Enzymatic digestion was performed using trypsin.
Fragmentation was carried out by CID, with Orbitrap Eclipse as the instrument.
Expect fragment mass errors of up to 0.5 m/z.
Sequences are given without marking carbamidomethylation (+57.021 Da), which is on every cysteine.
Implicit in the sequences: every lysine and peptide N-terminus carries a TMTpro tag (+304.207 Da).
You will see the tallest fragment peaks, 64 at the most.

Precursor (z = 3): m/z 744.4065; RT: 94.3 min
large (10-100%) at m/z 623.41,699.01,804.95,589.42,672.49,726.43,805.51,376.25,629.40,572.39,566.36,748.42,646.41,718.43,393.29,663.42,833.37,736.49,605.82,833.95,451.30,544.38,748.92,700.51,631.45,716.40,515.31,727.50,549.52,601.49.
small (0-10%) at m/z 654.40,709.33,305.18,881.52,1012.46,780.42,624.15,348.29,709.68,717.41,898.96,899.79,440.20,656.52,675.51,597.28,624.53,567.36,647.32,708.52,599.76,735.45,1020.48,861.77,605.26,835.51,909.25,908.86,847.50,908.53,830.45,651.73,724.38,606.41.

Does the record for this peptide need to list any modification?
Nope.

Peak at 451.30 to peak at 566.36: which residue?
Taking the difference yields 115.06, in agreement with aspartate (D), residue mass 115.03.

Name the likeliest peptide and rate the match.
  GFAEATTDLDAVLGDK	confident

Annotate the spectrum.
- 451.30: y1
- 549.52: b8++
- 566.36: y2
- 567.36: y2 isotope
- 605.82: b9++
- 623.41: y3
- 654.40: b10-H2O++
- 663.42: b10++
- 699.01: b11++
- 709.33: b4
- 718.43: y4-H2O
- 726.43: y11++
- 736.49: y4
- 748.42: b12++
- 780.42: b5
- 804.95: b13++
- 833.37: b14++
- 835.51: y5
- 881.52: b6

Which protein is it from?
Myo-inositol 2-dehydrogenase (KY5_0161c, A0A291Q0G0), residues 454 to 469.

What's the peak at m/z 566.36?
The peak at m/z 566.36 belongs to y2, i.e. the last 2 residues (DK), charge 1+.

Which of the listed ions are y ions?
y1, y2, y3, y4, y5 and y11.